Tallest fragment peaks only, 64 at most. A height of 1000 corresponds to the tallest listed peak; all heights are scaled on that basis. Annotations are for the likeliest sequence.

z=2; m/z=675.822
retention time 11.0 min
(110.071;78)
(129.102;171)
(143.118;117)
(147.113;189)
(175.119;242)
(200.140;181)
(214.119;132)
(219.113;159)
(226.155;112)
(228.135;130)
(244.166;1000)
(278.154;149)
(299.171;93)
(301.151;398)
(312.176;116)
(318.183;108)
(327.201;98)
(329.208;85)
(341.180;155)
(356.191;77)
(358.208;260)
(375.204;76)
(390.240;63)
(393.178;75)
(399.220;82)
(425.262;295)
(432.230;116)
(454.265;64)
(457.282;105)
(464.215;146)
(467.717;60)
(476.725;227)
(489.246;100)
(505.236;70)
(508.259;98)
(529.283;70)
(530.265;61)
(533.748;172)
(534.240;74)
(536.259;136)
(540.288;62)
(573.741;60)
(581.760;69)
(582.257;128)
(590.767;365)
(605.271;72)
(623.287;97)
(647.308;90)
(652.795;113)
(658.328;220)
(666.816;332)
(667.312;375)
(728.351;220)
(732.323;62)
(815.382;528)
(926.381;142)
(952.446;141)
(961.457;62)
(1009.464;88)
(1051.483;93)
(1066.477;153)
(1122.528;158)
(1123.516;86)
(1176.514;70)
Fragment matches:
175.12: y1
312.18: y2
425.26: y3
540.29: y4
728.35: y6
815.38: y7
952.45: y8
476.73: y8++
1009.46: y9
505.24: y9++
1066.48: y10
533.75: y10++
590.77: y11++
647.31: y12++
536.26: b6
623.29: b7
926.38: b10
1176.51: b12
467.72: y8-H2O++
581.76: y11-H2O++
582.26: y11-NH3++
605.27: b7-H2O
143.12: a2
508.26: a6
666.82: prec-H2O++
667.31: prec-NH3++
200.14: internal-LN-CO
228.14: internal-LN
110.07: imm. H
Proposed peptides:
* GLNGGHSGMDIHR (0.99)
Mods: none; Monoisotopic mass: 1349.6259 Da; Matched intensity: 49%; Backbone bonds with an ion: 11 of 12; Organism: Cellulophaga lytica; Neutral mass: 1349.629 Da; Residues whose order the peaks leave open: G8-M9

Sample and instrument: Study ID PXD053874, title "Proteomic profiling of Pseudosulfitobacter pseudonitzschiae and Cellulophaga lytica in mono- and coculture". The study's record names Cellulophaga lytica and Pseudosulfitobacter pseudonitzschiae. The sample: material: cells from agar colonies; medium: RMAR agar (1.2% agar). The sample was digested using trypsin. Instrument: Orbitrap Exploris 480, HCD.